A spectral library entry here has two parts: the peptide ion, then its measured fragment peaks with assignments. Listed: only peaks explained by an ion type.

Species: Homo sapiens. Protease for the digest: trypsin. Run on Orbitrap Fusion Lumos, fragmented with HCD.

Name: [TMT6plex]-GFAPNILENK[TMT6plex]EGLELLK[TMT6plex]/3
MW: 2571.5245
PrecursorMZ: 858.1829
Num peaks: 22
120.080 52 Imm-F
230.169 100 whole tag
376.275 79 y1
434.259 26 b2
477.306 12 a3
489.355 12 y2
505.297 37 b3
602.450 10 y3
716.385 13 b5
751.467 17 y9^2
771.953 17 b10^2
815.996 11 y10^2
829.476 14 b6
836.466 11 b11^2
852.504 20 prec-NH3^3
901.584 22 y6
921.535 15 b13^2
986.052 23 b14^2
1034.614 32 y14^2
1042.586 22 b15^2
1070.135 18 y15^2
1099.127 12 b16^2
Estimated probability: 99%

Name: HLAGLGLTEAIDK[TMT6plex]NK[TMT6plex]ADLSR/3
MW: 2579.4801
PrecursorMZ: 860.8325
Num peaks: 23
110.071 81 Imm-H
175.119 13 y1
223.155 100 a2
230.170 18 whole tag
251.150 95 b2
304.177 36 b3-H2O
322.189 8 b3
375.235 35 y3
379.211 11 b4
549.318 5 b6
695.433 61 y8^2
845.006 9 y11^2
960.051 13 y13^2
1016.591 8 y14^2
1036.591 8 y15-NH3^2
1045.104 39 y15^2
1101.638 14 y16^2
1121.650 6 y17-NH3^2
1130.157 30 y17^2
1157.156 7 y18-NH3^2
1165.673 100 y18^2
1222.219 20 y19^2
1389.855 8 y8
Estimated probability: 99%